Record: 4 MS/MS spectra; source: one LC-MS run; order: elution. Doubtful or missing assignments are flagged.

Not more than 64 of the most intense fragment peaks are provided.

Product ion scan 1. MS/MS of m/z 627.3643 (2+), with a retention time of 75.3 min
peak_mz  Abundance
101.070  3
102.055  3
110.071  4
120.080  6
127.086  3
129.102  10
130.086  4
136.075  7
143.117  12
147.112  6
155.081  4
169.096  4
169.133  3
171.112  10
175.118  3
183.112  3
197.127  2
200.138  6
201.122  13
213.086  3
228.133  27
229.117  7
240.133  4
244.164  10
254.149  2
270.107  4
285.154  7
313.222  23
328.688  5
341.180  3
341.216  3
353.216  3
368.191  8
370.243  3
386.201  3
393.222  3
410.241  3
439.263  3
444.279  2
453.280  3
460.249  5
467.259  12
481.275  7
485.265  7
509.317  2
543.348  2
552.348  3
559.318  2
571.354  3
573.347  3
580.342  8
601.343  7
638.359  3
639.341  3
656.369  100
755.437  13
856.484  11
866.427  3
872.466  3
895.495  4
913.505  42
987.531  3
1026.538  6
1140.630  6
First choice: IGGIGTVPVGRVE (confidence 0.99)
Fragment annotation:
y6	656.369
y9	913.505
b3	228.133
a4	313.222
y7	755.437
internal-TV	201.122
a2	143.117
y8	856.484
b2	171.112
b7-H2O	580.342
internal-GGIG	285.154
y2-H2O	229.117
b6-H2O	481.275
a3	200.138
y12	1140.630
y4	460.249
y6++	328.688
y9-H2O	895.495
E immonium	102.055
internal-VPVG	353.216
b4	341.216
y6-NH3	639.341
internal-TV-H2O	183.112
internal-VP-CO	169.133
y6-H2O	638.359
y3-NH3	386.201
internal-PVG	254.149
internal-PVGRV	509.317
y5	559.318
internal-VP	197.127

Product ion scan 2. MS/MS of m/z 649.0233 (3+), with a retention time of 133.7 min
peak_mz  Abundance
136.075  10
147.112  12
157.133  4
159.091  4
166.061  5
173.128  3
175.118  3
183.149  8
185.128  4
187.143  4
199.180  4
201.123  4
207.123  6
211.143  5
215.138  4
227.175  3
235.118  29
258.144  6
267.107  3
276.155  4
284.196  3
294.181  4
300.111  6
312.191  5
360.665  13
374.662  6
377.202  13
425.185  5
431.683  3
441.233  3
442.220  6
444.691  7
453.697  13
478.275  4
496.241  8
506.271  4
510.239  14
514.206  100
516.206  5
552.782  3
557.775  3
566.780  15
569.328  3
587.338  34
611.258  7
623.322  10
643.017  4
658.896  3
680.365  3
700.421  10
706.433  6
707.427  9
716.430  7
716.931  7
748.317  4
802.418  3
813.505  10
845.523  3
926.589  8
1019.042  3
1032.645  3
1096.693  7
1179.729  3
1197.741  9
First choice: C[+39.9949]RVDPHTGLLLLPITEK (confidence 0.75)
Fragment annotation:
b4	514.206
y5	587.338
internal-PH	235.118
b10++	566.780
b9++	510.239
y3	377.202
b8++	453.697
y1	147.112
b11++	623.322
y7	813.505
y6	700.421
y13-H2O++	707.427
y11	1197.741
internal-LP-CO	183.149
y8	926.589
y10	1096.693
y13++ M+1	716.931
b5	611.258
y13++	716.430
b8-H2O++	444.691
b6++	374.662
internal-PH-CO	207.123
b2	300.111
y2-H2O	258.144
internal-LP	211.143
b7++	425.185
internal-PIT	312.191
internal-PIT-H2O	294.181
internal-IT	215.138
b6	748.317
internal-PHTGL	506.271
internal-LL-CO	199.180
internal-IT-CO	187.143
precursor-H2O+++	643.017
y2	276.155
internal-PITE	441.233
y5-H2O	569.328
internal-GLL	284.196
y12-H2O++	658.896
internal-LL	227.175
b10-H2O++	557.775
y11-H2O	1179.729

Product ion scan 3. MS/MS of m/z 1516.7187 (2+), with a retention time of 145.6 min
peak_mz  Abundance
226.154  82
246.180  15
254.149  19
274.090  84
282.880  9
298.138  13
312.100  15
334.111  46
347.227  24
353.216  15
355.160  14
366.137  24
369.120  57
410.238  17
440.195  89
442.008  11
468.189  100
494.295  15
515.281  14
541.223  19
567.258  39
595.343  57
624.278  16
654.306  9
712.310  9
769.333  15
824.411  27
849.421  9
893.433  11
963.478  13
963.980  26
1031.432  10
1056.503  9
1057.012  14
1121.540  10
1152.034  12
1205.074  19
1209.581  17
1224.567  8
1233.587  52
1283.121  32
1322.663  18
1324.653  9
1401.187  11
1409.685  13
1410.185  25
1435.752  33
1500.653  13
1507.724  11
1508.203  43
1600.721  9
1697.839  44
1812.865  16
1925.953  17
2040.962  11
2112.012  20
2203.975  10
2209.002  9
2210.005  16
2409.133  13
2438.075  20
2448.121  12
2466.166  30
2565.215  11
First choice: C[+39.9949]APGVVGPAEADIDFDIIRNDNDTFTVK (confidence 0.75)
Fragment annotation:
b5	468.189
a5	440.195
b4	369.120
y5	595.343
y22++	1233.587
y14	1697.839
precursor-NH3++	1508.203
b6	567.258
y12	1435.752
y23++	1283.121
y22	2466.166
y7	824.411
y16++ M+1	963.980
y26++ M+1	1410.185
y3	347.227
b23	2438.075
y18	2112.012
y21++	1205.074
internal-PGV	254.149
y11	1322.663
y16	1925.953
y10	1209.581
internal-PGVVG	410.238
y15	1812.865
b21 M+1	2210.005
b7	624.278
y4	494.295
y2	246.180
b3	312.100
internal-PGVV	353.216
y18++ M+1	1057.012
internal-GPAE	355.160
y26++	1409.685
internal-PAE	298.138
y16++	963.478
y21	2409.133
y17	2040.962
y23	2565.215
y26-NH3++	1401.187
y14++	849.421
b21	2209.002
y18++	1056.503

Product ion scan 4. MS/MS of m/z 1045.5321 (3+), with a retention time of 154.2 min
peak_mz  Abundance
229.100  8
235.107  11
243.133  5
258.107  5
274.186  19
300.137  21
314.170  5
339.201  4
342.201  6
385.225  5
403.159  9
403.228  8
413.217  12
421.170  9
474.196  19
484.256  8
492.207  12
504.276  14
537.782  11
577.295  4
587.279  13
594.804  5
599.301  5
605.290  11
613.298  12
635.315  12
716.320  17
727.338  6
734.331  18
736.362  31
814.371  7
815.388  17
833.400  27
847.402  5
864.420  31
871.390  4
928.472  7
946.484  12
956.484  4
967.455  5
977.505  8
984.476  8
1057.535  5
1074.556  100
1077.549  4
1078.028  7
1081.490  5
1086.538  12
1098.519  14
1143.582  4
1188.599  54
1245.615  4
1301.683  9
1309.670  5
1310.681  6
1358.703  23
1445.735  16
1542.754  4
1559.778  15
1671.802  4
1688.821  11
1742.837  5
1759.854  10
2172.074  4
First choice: SFADALEVIPM[+15.9949]ALAENSGLNPIQTMTEVR as its M+1 isotope (confidence 0.95)
Fragment annotation:
y9	1074.556
y10	1188.599
y7	864.420
y6	736.362
b8	833.400
y12	1358.703
y2	274.186
b5-H2O	474.196
b7	734.331
b7-H2O	716.320
b8-H2O	815.388
b14	1445.735
y14	1559.778
y4	504.276
b6-H2O	587.279
y5	635.315
b9	946.484
b5	492.207
b2	235.107
y9++	537.782
b16	1688.821
b6	605.290
y16	1759.854
b4	421.170
b4-H2O	403.159
y11	1301.683
y3	403.228
y8	977.505
b9-H2O	928.472
internal-LEV	342.201
y9-NH3	1057.535
internal-ALE	314.170
y7-NH3	847.402
internal-ADA	258.107
y16-NH3	1742.837
internal-LE	243.133
y10++	594.804
a6	577.295
internal-PIQ	339.201
y14-NH3	1542.754

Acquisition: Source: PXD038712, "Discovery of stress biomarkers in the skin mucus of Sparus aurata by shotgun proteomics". Species: Sparus aurata. Protein digestion was performed with trypsin. The measurements were made on Q Exactive.